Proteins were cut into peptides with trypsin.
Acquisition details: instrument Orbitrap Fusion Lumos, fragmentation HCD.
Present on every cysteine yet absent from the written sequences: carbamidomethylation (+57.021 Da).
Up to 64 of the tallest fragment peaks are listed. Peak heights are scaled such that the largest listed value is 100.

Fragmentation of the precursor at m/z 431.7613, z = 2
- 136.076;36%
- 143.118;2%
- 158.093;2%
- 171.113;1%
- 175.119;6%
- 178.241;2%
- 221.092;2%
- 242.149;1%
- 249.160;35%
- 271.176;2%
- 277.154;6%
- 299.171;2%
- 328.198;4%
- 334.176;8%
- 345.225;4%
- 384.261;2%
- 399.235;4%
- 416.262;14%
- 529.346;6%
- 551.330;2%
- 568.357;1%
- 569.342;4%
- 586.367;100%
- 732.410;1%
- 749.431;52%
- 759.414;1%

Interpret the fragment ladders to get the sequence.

Precursor neutral mass is 861.508 Da (m/z 431.7613, charge state 2+).

y ladder from the C-terminus, baseline water + proton = 19.018:
y1 175.119: +156.101 = R
y3 345.225: +170.106 = a gap that may be A + V, or G + L/I (this step gives no order)
y4 416.262: +71.037 = A
y5 529.346: +113.084 = L/I
y6 586.367: +57.021 = G
y7 749.431: +163.064 = Y
From the final y ion to the full peptide (MH+): 113.08 = L/I

b series, read from the N-terminus, beginning at a proton (1.007):
b2 277.154: +276.147 = a gap that may be L/I + Y (this step gives no order)
b3 334.176: +57.022 = G

What the steps support is LYGLA<170.106>R; they leave the rest open. Mass does not tell L from I, so L stands for either.

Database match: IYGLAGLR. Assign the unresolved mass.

GL weighs 170.106, for the gap of 170.106.
Whole peptide: calculated 861.507 Da, measured 861.508.

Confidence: high
Peak annotations:
136.076	imm. Y
143.118	internal GL-CO
158.093	y1-NH3
171.113	internal GL
175.119	y1
221.092	internal YG
242.149	internal GLA
249.160	a2
271.176	y2-NH3
277.154	b2
299.171	internal GLAG
328.198	y3-NH3
334.176	b3
345.225	y3
399.235	y4-NH3
416.262	y4
529.346	y5
569.342	y6-NH3
586.367	y6
732.410	y7-NH3
749.431	y7